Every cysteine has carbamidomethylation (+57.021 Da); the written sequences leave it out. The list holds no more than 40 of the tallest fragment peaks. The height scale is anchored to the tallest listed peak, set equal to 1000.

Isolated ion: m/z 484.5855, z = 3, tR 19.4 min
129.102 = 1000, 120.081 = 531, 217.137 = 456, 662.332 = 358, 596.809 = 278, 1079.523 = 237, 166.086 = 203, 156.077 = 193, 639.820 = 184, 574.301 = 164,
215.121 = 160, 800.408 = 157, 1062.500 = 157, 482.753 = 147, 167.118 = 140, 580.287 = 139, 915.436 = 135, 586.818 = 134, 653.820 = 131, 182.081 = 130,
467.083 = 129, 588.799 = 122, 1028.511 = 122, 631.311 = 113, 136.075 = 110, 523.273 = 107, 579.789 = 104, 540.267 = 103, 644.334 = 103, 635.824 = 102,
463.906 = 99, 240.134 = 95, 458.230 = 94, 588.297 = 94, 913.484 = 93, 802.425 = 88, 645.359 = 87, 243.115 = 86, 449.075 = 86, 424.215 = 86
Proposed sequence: KMIDSARKQNNF
Assignment confidence: very strong, 99%
Molecular formula: C61H102N20O19S
Calculated mass: 1450.7351 Da
Error: -0.3 ppm
Share of listed intensity explained: 39%
Backbone bonds with an ion: 7 of 11
Taxon: Homo sapiens
Observed mass: 1450.735 Da
Identified fragments:
129.102 = 1000 <unassigned>, 120.081 = 531 <imm. F>, 217.137 = 456 <unassigned>, 662.332 = 358 <y11++>, 596.809 = 278 <y10++>, 1079.523 = 237 <y9>, 166.086 = 203 <y1>, 156.077 = 193 <unassigned>, 639.820 = 184 <unassigned>, 574.301 = 164 <unassigned>,
215.121 = 160 <unassigned>, 800.408 = 157 <unassigned>, 1062.500 = 157 <y9-NH3>, 482.753 = 147 <y8++>, 167.118 = 140 <unassigned>, 580.287 = 139 <unassigned>, 915.436 = 135 <unassigned>, 586.818 = 134 <b10++>, 653.820 = 131 <y11-NH3++>, 182.081 = 130 <unassigned>,
467.083 = 129 <unassigned>, 588.799 = 122 <y10-NH3++ isotope>, 1028.511 = 122 <unassigned>, 631.311 = 113 <unassigned>, 136.075 = 110 <unassigned>, 523.273 = 107 <unassigned>, 579.789 = 104 <unassigned>, 540.267 = 103 <y9++>, 644.334 = 103 <unassigned>, 635.824 = 102 <unassigned>,
463.906 = 99 <unassigned>, 240.134 = 95 <unassigned>, 458.230 = 94 <unassigned>, 588.297 = 94 <y10-NH3++>, 913.484 = 93 <b8-NH3>, 802.425 = 88 <b7>, 645.359 = 87 <unassigned>, 243.115 = 86 <b2-NH3>, 449.075 = 86 <unassigned>, 424.215 = 86 <unassigned>

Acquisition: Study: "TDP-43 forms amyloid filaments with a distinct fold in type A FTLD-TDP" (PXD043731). The biological source of the sample is Homo sapiens. The protease used was chymotrypsin. Tandem mass spectra were obtained on Orbitrap Eclipse by means of HCD fragmentation.